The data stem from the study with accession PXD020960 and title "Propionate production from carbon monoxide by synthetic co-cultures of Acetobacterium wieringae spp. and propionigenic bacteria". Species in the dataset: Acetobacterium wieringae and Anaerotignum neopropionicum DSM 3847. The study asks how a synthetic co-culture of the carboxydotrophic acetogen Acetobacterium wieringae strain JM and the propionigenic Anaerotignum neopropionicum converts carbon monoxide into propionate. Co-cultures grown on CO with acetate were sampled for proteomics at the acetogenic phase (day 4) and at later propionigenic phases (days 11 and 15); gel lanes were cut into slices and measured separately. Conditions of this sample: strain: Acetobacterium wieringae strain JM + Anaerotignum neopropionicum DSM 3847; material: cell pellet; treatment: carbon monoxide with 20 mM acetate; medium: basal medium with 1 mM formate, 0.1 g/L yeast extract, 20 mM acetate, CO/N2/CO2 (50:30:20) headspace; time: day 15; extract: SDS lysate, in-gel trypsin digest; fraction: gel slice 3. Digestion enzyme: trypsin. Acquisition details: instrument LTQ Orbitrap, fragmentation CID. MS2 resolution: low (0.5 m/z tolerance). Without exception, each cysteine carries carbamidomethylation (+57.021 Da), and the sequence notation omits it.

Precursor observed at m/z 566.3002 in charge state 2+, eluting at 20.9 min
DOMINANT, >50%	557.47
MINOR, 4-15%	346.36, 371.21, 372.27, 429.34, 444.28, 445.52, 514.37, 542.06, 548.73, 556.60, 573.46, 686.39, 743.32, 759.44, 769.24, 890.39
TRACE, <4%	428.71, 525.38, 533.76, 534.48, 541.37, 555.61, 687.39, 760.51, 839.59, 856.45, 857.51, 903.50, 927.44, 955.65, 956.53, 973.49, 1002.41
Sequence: QIM[Oxidation]GIQVGNR
Match probability: 99%
Modified residues: oxidation on M3
Monoisotopic mass: 1130.5866 Da
Cleavages seen: 6 of 9
Precursor neutral mass: 1130.586 Da
Stretches of unproven order: Q1-I2, G8-R10
Fragment assignments:
ion	m/z
y3	346.36
b3-H2O	371.21
b4-NH3	429.34
y4	445.52
b5-H2O	541.37
prec-H2O++	557.47
y5	573.46
y6	686.39
y7	743.32
y8	890.39